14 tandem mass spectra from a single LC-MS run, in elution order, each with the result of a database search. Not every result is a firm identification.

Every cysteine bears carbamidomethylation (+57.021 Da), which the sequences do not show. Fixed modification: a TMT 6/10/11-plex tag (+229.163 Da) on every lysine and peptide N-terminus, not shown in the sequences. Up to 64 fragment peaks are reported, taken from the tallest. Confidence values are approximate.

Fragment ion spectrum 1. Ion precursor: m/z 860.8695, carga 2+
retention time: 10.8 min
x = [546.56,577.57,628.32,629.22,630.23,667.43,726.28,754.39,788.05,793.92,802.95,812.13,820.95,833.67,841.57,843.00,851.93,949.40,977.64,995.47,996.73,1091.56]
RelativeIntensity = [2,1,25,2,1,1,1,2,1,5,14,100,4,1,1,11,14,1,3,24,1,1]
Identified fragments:
y8: 754.39
y11 +PGS: 995.47
y11-H2O: 977.64
b6-H3PO4: 628.32
precursor-H3PO4 2+: 812.13
precursor-H2O 2+: 851.93
b6-H3PO4 isotope: 629.22
Likeliest peptide: GGTGGS[+79.9663]PGSSSSSGSSR - 85%; else GGT[+79.9663]GGSPGSSSSSGSSR - 5%
The site of the modification is ambiguous.
Theoretical neutral mass: 1719.7264 Da
Precursor neutral mass: 1719.724 Da

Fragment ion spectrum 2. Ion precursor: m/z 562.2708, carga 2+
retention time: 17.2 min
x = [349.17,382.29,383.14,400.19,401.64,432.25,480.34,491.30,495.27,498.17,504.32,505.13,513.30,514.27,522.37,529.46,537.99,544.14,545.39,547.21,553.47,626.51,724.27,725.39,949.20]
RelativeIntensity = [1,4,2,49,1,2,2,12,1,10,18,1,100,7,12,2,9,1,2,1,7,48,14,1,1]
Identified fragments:
y4: 529.46
y5 +P: 626.51
b2 +TS[+79.9663]: 498.17
b4 +PE: 724.27
y3-H2O: 382.29
y3 or b2-H3PO4: 400.19
precursor-H3PO4 2+: 513.30
precursor-H2O 2+: 553.47
b4 isotope: 725.39
Likeliest peptide: TS[+79.9663]PEPQR - 90%; else T[+79.9663]SPEPQR - 10%
The site of the modification is ambiguous.
Theoretical neutral mass: 1122.5273 Da
Precursor neutral mass: 1122.527 Da

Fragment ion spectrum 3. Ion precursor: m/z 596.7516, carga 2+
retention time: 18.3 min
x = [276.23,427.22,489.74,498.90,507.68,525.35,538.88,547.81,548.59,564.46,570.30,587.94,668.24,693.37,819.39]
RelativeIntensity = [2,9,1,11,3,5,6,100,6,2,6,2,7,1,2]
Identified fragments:
y2 +TR: 276.23
y6: 668.24
b3 +GGT[+79.9663]: 525.35
b5 +PA: 693.37
y6-H3PO4: 570.30
b3-H3PO4: 427.22
b7-H3PO4: 819.39
precursor-H3PO4 2+: 547.81
Likeliest peptide: GGT[+79.9663]PAGS[+79.9663]TR - 85%
Theoretical neutral mass: 1191.4889 Da
Precursor neutral mass: 1191.489 Da

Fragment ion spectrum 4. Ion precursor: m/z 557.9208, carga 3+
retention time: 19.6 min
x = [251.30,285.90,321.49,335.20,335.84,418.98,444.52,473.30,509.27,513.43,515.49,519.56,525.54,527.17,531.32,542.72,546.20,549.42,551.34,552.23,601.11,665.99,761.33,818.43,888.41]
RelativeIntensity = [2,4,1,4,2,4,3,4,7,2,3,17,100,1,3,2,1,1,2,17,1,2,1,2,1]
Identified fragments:
y7: 761.33
y8 +G: 818.43
b3-H3PO4 2+: 285.90
b4-H3PO4 2+: 335.20
a2: 473.30
precursor-H3PO4 3+: 525.54
precursor-H2O 3+: 552.23
Likeliest peptide: RDS[+79.9663]VSGGGPCTNR - 85%; else RDSVS[+79.9663]GGGPCTNR - 5%; else RDSVSGGGPCT[+79.9663]NR - 5%
The site of the modification is ambiguous.
Theoretical neutral mass: 1670.7399 Da
Precursor neutral mass: 1670.741 Da

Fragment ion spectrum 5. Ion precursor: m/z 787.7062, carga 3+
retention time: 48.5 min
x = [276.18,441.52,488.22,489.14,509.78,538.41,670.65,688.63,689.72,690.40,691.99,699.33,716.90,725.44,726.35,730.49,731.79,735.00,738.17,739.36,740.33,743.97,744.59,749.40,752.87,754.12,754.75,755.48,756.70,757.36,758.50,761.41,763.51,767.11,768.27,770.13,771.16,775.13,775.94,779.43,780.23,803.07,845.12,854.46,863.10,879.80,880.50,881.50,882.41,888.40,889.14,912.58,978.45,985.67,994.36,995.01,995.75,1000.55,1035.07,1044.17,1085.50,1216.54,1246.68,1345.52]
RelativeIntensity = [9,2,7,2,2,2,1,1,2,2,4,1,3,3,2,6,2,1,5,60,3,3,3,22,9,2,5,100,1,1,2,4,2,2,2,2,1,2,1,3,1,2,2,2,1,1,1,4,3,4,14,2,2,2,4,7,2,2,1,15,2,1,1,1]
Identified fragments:
y2 +TR: 276.18
y4 +PD: 488.22
y8: 912.58
b6: 881.50
b8 2+ +HG: 538.41
b12 2+: 725.44
b13 2+ +G: 754.12
y7-H3PO4: 757.36
y14-H3PO4 2+: 691.99
b7-H2O: 1000.55
b15-H2O 2+: 845.12
b16-H3PO4 2+: 888.40
b18-H3PO4 2+: 994.36
precursor-H3PO4 3+: 755.48
y4 isotope: 489.14
b6 isotope: 882.41
Likeliest peptide: LSQSVHHGASSEGSLS[+79.9663]PDTR - 85%; else LSQSVHHGASSEGS[+79.9663]LSPDTR - 10%
The site of the modification is ambiguous.
Theoretical neutral mass: 2360.0961 Da
Precursor neutral mass: 2360.097 Da

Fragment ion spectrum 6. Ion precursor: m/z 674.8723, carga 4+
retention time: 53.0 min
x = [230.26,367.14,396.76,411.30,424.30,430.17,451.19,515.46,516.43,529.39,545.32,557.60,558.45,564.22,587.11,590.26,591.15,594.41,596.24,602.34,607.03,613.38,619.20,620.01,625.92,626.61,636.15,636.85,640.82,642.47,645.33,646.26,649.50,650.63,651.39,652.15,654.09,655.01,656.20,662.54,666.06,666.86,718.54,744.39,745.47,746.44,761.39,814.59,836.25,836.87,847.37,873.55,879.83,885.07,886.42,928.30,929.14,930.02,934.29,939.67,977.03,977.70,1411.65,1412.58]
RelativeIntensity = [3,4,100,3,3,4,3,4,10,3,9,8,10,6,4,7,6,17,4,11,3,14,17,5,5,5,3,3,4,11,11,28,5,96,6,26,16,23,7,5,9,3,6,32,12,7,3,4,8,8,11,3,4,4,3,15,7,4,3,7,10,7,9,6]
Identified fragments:
y4 2+: 594.41
y8 3+: 558.45
y9 2+ +P: 885.07
y11 2+ +PS: 977.03
y11 3+: 652.15
b2 +AE: 430.17
b3 +D: 545.32
b4 +G: 602.34
b6 +AA: 744.39
y9-H3PO4 2+: 836.25
y10-H3PO4 2+: 879.83
b13-H3PO4: 1411.65
a5 or y5 2+: 645.33
precursor-H3PO4 4+: 650.63
b6 isotope: 745.47
b13-H3PO4 isotope: 1412.58
Likeliest peptide: AEDGAAPSPSS[+79.9663]ETPKKK - 35%; else AEDGAAPSPS[+79.9663]SETPKKK - 30%; else AEDGAAPSPSSET[+79.9663]PKKK - 25%; else AEDGAAPS[+79.9663]PSSETPKKK - 5%
The site of the modification is ambiguous.
Precursor neutral mass: 2695.460 Da

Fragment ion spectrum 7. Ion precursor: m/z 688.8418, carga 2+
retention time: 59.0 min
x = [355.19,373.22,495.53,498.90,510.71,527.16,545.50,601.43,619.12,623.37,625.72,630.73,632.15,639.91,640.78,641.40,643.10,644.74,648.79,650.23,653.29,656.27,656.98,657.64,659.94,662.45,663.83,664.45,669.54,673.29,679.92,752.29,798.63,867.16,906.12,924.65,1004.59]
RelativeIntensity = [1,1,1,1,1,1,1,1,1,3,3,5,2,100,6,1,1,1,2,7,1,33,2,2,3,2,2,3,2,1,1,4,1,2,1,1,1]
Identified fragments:
y5: 623.37
y6 +E: 752.29
b4-H3PO4: 656.27
precursor-H3PO4 2+: 639.91
Likeliest peptide: S[+79.9663]LDEIHPTR - 99%
Theoretical neutral mass: 1375.6700 Da
Precursor neutral mass: 1375.669 Da

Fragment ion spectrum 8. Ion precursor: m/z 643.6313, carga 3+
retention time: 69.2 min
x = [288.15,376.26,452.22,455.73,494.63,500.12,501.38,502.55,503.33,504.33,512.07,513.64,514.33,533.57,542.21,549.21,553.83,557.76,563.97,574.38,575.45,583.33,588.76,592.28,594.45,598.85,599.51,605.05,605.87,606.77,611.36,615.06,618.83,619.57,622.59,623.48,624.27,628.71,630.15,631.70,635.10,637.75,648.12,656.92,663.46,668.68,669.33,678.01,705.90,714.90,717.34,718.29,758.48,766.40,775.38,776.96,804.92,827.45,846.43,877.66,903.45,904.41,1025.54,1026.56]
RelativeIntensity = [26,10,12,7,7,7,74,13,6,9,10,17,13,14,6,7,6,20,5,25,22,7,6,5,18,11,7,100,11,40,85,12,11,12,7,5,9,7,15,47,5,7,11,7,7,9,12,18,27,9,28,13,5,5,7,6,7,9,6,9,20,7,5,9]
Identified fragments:
y4: 501.38
y5 +E: 630.15
y6 +S: 717.34
y7 +E: 846.43
y8 +G: 903.45
y8 2+: 452.22
b7: 1026.56
b7 2+: 513.64
b8 2+ +G: 542.21
b9 2+ +E: 606.77
b9-H3PO4 2+: 557.76
b11-H2O 2+: 705.90
b6-H3PO4 or b13 2+: 827.45
precursor-H3PO4 3+: 611.36
y4 isotope: 502.55
y6 isotope: 718.29
y8 isotope: 904.41
Likeliest peptide: VDNSS[+79.9663]LTGESEPQTR - 50%; else VDNS[+79.9663]SLTGESEPQTR - 35%
The site of the modification is ambiguous.
Precursor neutral mass: 1927.872 Da

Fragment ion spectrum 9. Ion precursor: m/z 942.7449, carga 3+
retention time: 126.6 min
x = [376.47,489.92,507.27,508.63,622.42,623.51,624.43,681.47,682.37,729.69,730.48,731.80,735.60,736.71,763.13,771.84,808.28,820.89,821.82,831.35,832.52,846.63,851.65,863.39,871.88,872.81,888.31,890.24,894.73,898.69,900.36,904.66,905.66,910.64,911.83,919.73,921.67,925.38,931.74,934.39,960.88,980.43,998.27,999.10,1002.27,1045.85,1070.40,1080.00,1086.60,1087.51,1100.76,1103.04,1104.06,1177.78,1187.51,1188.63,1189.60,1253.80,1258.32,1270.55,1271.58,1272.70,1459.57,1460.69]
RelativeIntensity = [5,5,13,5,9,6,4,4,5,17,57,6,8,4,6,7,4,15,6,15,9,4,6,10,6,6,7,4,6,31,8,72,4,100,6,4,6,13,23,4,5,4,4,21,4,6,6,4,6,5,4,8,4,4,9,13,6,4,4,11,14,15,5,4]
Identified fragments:
y2 +MK: 507.27
y3 +D: 622.42
y4 +L: 735.60
y10 2+: 729.69
b5: 831.35
b6 +G: 888.31
b8 +PT: 1086.60
b9 +T: 1187.51
b17 2+: 1103.04
b10-H3PO4: 1270.55
y4 isotope: 736.71
b5 isotope: 832.52
b8 isotope: 1087.51
Likeliest peptide: EENQTGPTTT[+79.9663]PS[+79.9663]DTQDLDMK - 50%; else EENQTGPTTT[+79.9663]PSDT[+79.9663]QDLDMK - 35%; else EENQTGPTTTPS[+79.9663]DT[+79.9663]QDLDMK - 5%
The site of the modification is ambiguous.
Precursor neutral mass: 2825.213 Da

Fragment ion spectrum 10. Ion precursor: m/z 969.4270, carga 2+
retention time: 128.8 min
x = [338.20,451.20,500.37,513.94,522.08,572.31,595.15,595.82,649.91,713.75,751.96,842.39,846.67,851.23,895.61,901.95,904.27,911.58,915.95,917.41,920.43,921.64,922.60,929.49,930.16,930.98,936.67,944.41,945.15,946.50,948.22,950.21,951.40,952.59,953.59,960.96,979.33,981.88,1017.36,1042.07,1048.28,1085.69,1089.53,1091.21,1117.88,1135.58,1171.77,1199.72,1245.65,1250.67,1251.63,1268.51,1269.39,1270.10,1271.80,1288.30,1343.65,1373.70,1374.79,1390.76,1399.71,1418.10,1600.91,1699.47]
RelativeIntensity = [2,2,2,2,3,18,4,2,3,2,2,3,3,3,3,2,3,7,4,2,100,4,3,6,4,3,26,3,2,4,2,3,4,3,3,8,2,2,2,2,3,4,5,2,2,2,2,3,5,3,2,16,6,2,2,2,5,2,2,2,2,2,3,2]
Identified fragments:
y2 +YR: 338.20
y4 +QE: 595.15
y10: 1268.51
b10: 1343.65
b4-H3PO4: 572.31
b7-H2O: 950.21
b7-NH3: 951.40
b8-H3PO4: 1017.36
b10-H3PO4: 1245.65
b11-H3PO4: 1373.70
precursor-H3PO4 2+: 920.43
b7-NH3 isotope: 952.59
y10 isotope: 1269.39
b11-H3PO4 isotope: 1374.79
Likeliest peptide: GSES[+79.9663]PNSFLDQEYR - 85%
Theoretical neutral mass: 1936.8407 Da
Precursor neutral mass: 1936.839 Da

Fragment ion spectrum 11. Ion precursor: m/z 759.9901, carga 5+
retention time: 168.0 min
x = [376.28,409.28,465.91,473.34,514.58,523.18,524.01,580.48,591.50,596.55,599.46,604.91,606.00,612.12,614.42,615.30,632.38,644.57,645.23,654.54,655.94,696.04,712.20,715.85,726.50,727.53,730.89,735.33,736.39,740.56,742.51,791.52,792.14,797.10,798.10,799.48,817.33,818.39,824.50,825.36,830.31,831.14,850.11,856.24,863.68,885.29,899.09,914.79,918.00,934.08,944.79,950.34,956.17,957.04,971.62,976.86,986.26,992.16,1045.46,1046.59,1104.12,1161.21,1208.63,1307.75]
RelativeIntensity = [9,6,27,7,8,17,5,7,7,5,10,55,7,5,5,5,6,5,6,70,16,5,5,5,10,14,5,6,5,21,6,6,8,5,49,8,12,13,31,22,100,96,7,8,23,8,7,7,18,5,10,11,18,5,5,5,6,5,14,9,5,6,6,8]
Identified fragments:
y1 +K: 376.28
y2 +F: 523.18
y3 +G: 580.48
y7 2+: 655.94
y15 3+: 726.50
y18 3+ +SAG: 798.10
y19 3+ +P: 830.31
y20 3+ +V: 863.68
y22 3+ +DY: 956.17
b4: 632.38
b6 +QG: 817.33
b7 2+ +L: 465.91
b8 +D: 1045.46
b9 +Y: 1208.63
b9 2+: 604.91
b10 +V: 1307.75
b10 2+: 654.54
y17-H3PO4 2+: 1104.12
y19-H2O 3+: 824.50
precursor-H3PO4 5+: 740.56
y2 isotope: 524.01
b8 isotope: 1046.59
Likeliest peptide: TEATQGLDYVPSAGTIS[+79.9663]PTSSLEEDKGFK - 75%; else TEATQGLDYVPSAGT[+79.9663]ISPTSSLEEDKGFK - 10%; else TEATQGLDYVPS[+79.9663]AGTISPTSSLEEDKGFK - 5%
The site of the modification is ambiguous.
Precursor neutral mass: 3794.914 Da

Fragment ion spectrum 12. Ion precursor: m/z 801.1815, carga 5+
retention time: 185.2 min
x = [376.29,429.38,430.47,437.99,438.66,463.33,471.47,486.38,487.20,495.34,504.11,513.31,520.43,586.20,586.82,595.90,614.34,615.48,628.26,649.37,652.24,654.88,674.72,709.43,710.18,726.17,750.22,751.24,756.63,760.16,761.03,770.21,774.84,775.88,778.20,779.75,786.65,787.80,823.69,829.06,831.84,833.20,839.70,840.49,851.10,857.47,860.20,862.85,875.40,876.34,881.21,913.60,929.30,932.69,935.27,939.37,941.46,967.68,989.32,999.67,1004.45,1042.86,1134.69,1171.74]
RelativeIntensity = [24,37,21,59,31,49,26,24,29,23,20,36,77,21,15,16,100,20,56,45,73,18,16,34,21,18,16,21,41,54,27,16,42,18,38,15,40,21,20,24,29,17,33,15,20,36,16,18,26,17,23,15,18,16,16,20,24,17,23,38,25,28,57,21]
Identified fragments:
y1 +K: 376.29
y2 +S: 463.33
y3 +G: 520.43
y4 +E: 649.37
y5 +E: 778.20
y6 +P: 875.40
y7 2+ +N: 495.34
y11 2+: 709.43
y12 2+ +T: 760.16
b4: 614.34
b7 +PET: 941.46
b9 or y9-H2O: 1171.74
b4 isotope: 615.48
y6 isotope: 876.34
Likeliest peptide: AELAPETTET[+79.9663]PVET[+79.9663]PETVQATDLSLNPEEGSK - 30%; else AELAPETTET[+79.9663]PVETPETVQATDLS[+79.9663]LNPEEGSK - 15%; else AELAPETTET[+79.9663]PVETPETVQAT[+79.9663]DLSLNPEEGSK - 10%; else AELAPETTETPVET[+79.9663]PETVQATDLS[+79.9663]LNPEEGSK - 5%
The site of the modification is ambiguous.
Precursor neutral mass: 4000.871 Da

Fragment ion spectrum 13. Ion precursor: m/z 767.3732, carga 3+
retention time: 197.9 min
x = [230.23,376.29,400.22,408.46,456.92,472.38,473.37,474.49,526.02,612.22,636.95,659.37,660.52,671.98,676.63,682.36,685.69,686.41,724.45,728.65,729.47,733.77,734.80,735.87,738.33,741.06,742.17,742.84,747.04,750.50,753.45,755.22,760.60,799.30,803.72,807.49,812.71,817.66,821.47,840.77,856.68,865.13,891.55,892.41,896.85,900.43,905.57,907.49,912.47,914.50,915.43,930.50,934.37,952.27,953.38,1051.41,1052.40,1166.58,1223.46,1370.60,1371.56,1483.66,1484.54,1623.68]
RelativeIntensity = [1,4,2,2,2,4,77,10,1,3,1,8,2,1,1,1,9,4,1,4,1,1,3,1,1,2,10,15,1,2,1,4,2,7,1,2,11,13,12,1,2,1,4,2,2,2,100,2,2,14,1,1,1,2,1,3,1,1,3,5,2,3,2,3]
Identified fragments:
y2 +PK: 473.37
y3 +W: 659.37
y5 +GT: 817.66
y13 2+: 905.57
b7: 1051.41
b9 +DG: 1223.46
b9 2+: 612.22
b10 +F: 1370.60
b10 2+: 685.69
b11 +I: 1483.66
b11 2+: 742.17
b13 2+ +GT: 821.47
b13-H2O: 1623.68
b13-H2O 2+: 812.71
precursor-H3PO4 3+: 734.80
y2 isotope: 474.49
y3 isotope: 660.52
b7 isotope: 1052.40
b10 isotope: 1371.56
b11 isotope: 1484.54
Likeliest peptide: SSSMS[+79.9663]YVDGFIGTWPK - 50%; else SSS[+79.9663]MSYVDGFIGTWPK - 15%; else SS[+79.9663]SMSYVDGFIGTWPK - 10%; else SSSMSY[+79.9663]VDGFIGTWPK - 10%
The site of the modification is ambiguous.
Precursor neutral mass: 2299.098 Da

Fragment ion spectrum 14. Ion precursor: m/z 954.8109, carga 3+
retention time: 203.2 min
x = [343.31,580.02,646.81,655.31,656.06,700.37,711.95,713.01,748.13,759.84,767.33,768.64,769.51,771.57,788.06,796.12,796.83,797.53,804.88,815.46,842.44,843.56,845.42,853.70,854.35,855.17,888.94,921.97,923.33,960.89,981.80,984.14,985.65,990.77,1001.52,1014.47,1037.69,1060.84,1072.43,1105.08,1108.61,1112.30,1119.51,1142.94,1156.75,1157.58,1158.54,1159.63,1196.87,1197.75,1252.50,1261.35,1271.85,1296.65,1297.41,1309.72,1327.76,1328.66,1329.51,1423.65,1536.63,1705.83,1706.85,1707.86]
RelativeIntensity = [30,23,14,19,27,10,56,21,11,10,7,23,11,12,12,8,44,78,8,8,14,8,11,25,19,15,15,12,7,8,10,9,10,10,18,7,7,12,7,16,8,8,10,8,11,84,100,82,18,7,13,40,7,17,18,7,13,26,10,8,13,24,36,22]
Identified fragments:
y3 +APR: 343.31
y6 +EVE: 700.37
y7 +A: 771.57
y8 +A: 842.44
y11 +PSM: 1157.58
y13 +GL: 1327.76
b9: 1252.50
b13 2+: 796.83
b14 +L: 1705.83
b14 2+: 853.70
y19-H2O 2+: 960.89
b13-H3PO4 2+: 748.13
b13-H2O 2+: 788.06
b14-H3PO4 2+: 804.88
b18-H2O 2+: 1037.69
a5: 767.33
y13-H2O 2+ or b10 2+: 655.31
b11 2+ or y14-H2O 2+: 711.95
b12 2+ or y15-H2O 2+: 768.64
y8 isotope: 843.56
Likeliest peptide: TLS[+79.9663]PSEEAQGLLGLPSMAAEVEAPR - 65%; else TLSPS[+79.9663]EEAQGLLGLPSMAAEVEAPR - 20%; else T[+79.9663]LSPSEEAQGLLGLPSMAAEVEAPR - 5%
The site of the modification is ambiguous.
Precursor neutral mass: 2861.411 Da

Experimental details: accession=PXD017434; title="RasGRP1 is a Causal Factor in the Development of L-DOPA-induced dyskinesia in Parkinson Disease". Organism(s): Mus musculus. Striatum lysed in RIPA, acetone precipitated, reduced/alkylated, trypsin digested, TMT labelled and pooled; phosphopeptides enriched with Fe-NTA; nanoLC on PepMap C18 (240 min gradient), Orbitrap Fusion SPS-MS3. Conditions of this sample: material: striatum; treatment: L-DOPA; extract: phosphopeptide enrichment (Fe-NTA). The protease here was trypsin. Fragmentation was carried out by CID, with Orbitrap Fusion as the instrument. Low-resolution MS/MS; allow 0.5 m/z on fragment masses.